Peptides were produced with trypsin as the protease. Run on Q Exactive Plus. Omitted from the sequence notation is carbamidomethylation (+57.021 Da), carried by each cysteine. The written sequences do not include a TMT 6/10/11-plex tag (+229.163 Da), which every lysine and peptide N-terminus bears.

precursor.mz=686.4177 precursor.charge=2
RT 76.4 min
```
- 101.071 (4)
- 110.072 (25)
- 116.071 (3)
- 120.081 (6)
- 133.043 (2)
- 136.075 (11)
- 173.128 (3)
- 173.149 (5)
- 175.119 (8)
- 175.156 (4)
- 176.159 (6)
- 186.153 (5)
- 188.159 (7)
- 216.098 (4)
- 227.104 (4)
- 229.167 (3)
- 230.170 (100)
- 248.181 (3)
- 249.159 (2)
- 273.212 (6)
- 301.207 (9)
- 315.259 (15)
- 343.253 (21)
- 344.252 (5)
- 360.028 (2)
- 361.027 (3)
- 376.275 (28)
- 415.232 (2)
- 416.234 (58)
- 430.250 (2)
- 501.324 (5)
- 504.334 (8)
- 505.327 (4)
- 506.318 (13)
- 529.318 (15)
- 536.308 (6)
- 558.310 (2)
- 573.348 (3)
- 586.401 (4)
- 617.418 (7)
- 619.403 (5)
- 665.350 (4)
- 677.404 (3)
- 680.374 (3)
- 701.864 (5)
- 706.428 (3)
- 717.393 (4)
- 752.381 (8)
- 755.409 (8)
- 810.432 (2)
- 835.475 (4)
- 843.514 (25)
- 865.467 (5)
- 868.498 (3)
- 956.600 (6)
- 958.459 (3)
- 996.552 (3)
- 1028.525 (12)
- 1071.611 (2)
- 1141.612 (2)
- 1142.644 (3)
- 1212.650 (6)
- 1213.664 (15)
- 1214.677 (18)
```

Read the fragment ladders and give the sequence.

Precursor (2+) at m/z 686.4177: neutral mass 1370.821 Da.

y ladder as read from the C-terminus, with water plus a proton (19.018) as the base:
y1 376.275: +357.257 = K(+229.16)
y2 504.334: +128.059 = Q
y3 617.418: +113.084 = L/I
y5 843.514: +226.096 = a gap (could be E + P, in either order)
y6 956.600: +113.086 = L/I
Whole peptide (MH+) minus the last y ion: 415.23 = a gap (could be W, or A + D, or E + G, after taking off the terminal +229.16, in either order)

Starting from a proton (1.007), the b series reads from the N-terminus:
b1 301.207: +300.200 = A with the terminal +229.16
b2 416.234: +115.027 = D
b3 529.318: +113.084 = L/I
b5 755.409: +226.091 = a gap (could be E + P, in either order)
b6 868.498: +113.089 = L/I
b7 996.552: +128.054 = Q
The whole peptide (MH+ - H2O) lies 357.27 above the last b ion, matching K(+229.16)

From these steps alone: ADL{226.091}LQK. Each L may be isoleucine.

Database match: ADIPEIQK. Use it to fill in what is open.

The gap of 226.091 is PE, calculated 226.095.
Peptide mass: 1370.818 Da (calculated).

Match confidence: confident, 99%
Peak annotations: 230.17 [intact tag] | 416.23 [b2] | 376.28 [y1] | 843.51 [y5] | 529.32 [b3] | 301.21 [b1] | 504.33 [y2] | 755.41 [b5] | 617.42 [y3] | 956.60 [y6] | 273.21 [a1] | 501.32 [a3] | 101.07 [imm(Q)] | 868.50 [b6] | 996.55 [b7] | 677.40 [prec-H2O^2]
Probably mixed in: IYLSECK (2+), giving 506.32 [b2] | 536.31 [y2] | 619.40 [b3] | 665.35 [y3] | 706.43 [b4] | 752.38 [y4] | 835.48 [b5] | 865.47 [y5] | 1028.53 [y6]